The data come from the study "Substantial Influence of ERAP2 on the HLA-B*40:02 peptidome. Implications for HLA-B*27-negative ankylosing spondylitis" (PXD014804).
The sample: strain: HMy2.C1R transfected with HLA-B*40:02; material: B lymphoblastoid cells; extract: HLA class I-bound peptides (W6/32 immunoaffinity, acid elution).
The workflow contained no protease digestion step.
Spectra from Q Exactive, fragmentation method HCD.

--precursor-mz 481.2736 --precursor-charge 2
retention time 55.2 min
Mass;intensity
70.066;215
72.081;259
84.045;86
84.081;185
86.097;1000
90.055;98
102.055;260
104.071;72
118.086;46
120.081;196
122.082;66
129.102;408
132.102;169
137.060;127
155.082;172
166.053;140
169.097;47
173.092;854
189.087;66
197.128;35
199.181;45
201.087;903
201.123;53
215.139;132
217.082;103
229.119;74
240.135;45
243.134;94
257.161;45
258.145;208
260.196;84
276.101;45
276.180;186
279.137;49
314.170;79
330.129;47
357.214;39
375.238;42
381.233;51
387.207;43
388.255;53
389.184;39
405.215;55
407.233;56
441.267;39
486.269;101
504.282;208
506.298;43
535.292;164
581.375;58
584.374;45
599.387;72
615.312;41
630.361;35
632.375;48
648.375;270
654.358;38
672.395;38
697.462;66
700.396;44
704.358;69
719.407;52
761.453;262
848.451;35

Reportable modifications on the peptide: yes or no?
Yes. Reportable: oxidation on M5.

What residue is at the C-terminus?
That is leucine or isoleucine (L/I).

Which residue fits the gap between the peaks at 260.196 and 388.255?
Between the peaks lies a gap of 128.059, matching glutamine (Q), for which the residue mass is 128.059.

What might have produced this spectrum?
AEILM[Oxidation]QKL
ID confidence: confident, 99%

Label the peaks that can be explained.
{"84.045": "Imm-E-H2O", "84.081": "Imm-K-NH3", "86.097": "Imm-L/I", "102.055": "Imm-E", "132.102": "y1", "173.092": "a2", "201.087": "b2", "215.139": "internal EI-CO", "243.134": "internal EI", "257.161": "internal QK", "260.196": "y2", "276.101": "internal M[Oxidation]Q", "314.170": "b3", "381.233": "y6^2", "388.255": "y3", "389.184": "internal LM[Oxidation]Q", "535.292": "y4", "584.374": "y5-CH4SO", "648.375": "y5", "697.462": "y6-CH4SO", "761.453": "y6"}

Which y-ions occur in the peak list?
y1, y2, y3, y4, y5 and y6.

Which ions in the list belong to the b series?
b2 and b3.

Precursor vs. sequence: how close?
From the calculated m/z, 481.2730, an error of +1.3 ppm follows.